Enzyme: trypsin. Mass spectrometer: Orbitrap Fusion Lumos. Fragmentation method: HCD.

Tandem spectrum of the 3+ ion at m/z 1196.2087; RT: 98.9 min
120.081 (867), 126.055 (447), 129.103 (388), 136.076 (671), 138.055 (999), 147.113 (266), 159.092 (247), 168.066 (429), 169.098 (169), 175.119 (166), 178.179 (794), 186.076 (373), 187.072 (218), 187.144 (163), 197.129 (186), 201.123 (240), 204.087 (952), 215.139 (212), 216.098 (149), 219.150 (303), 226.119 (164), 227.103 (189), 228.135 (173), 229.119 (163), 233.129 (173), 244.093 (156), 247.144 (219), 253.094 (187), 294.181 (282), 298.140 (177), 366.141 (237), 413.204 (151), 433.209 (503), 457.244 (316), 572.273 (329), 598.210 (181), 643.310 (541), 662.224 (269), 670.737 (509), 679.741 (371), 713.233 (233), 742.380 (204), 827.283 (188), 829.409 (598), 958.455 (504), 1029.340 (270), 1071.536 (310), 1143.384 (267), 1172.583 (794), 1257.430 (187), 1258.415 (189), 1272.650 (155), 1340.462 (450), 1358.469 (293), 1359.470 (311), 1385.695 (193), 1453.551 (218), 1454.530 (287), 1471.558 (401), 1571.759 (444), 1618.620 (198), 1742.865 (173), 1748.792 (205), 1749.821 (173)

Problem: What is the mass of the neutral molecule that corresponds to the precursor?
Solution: Taking the proton mass 1.00728 off the m/z and then multiplying by 3 gives 3585.604 Da.

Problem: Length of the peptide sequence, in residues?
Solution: The peptide is 32 residues long.

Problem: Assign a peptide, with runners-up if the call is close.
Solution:
#1 HDSEQ[+0.9840]DNSDNNTIFVQGLGENVTIESVADYFK (95%)

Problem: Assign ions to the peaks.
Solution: immonium F = 120.08, y1-18 = 129.10, immonium Y = 136.08, y1 = 147.11, GE internal = 187.07, TI-28 internal = 187.14, TI-18 internal = 197.13, VT internal = 201.12, TI internal = 215.14, NT internal = 216.10, FV-28 internal = 219.15, VQ internal = 228.14, EN internal = 244.09, FV internal = 247.14, b2 = 253.09, y2 = 294.18, y3 = 457.24, y4 = 572.27, b5 = 598.21, y5 = 643.31, b12-18(2+) = 670.74, b12(2+) = 679.74, b6 = 713.23, y6 = 742.38, b7 = 827.28, y7 = 829.41, y8 = 958.46, b9 = 1029.34, y9 = 1071.54, b10 = 1143.38, y10 = 1172.58, b11 = 1257.43, b12-18 = 1340.46, b12 = 1358.47, b12 13C = 1359.47, y12 = 1385.70, b13-18 = 1453.55, b13-17 = 1454.53, b13 = 1471.56, y14 = 1571.76, b14 = 1618.62

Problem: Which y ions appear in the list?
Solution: y1, y2, y3, y4, y5, y6, y7, y8, y9, y10, y12 and y14.